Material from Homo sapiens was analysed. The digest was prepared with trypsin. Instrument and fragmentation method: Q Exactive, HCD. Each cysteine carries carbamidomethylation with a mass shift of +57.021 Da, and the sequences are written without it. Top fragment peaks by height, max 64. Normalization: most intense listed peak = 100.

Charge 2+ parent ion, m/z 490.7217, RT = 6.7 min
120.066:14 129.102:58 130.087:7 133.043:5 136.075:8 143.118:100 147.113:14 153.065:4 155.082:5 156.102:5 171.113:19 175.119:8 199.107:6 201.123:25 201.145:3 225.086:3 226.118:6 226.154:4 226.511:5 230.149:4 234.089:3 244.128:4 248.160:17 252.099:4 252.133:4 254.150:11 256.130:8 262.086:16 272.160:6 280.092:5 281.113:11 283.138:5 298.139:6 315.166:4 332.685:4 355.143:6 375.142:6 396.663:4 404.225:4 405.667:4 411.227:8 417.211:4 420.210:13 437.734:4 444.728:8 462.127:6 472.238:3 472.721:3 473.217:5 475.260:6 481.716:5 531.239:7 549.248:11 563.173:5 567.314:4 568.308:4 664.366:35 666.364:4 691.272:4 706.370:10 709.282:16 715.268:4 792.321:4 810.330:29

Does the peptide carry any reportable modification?
No reportable modification.

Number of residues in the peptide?
9 residues in total.

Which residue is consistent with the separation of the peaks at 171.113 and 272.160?
The two peaks differ by 101.047; this matches threonine (T), residue mass 101.048.

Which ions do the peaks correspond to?
120.066 y1 +T, 248.160 y2 +K, 420.210 y4 +GD, 549.248 y5 +E, 709.282 y6 +C, 355.143 y6^2+, 810.330 y7 +T, 405.667 y7^2+, 171.113 b2 +GL, 272.160 b3 +T, 230.149 y2-H2O, 531.239 y5-H2O, 691.272 y6-H2O, 792.321 y7-H2O, 396.663 y7-H2O^2+, 254.150 b3-H2O, 715.268 b7-H2O, 143.118 a2, 481.716 precursor-H2O^2+, 234.089 int(TC-CO), 244.128 int(DK), 262.086 int(TC), 462.127 int(CEGD), 133.043 immonium C(cam)

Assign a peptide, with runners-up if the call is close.
#1 GLTCEGDKT (near certain)

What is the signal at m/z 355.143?
The ion at m/z 355.143 is y6^2+, corresponding to the last 6 residues (CEGDKT), charge 2+.

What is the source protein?
Colipase (CLPS, P04118), residues 83 to 91.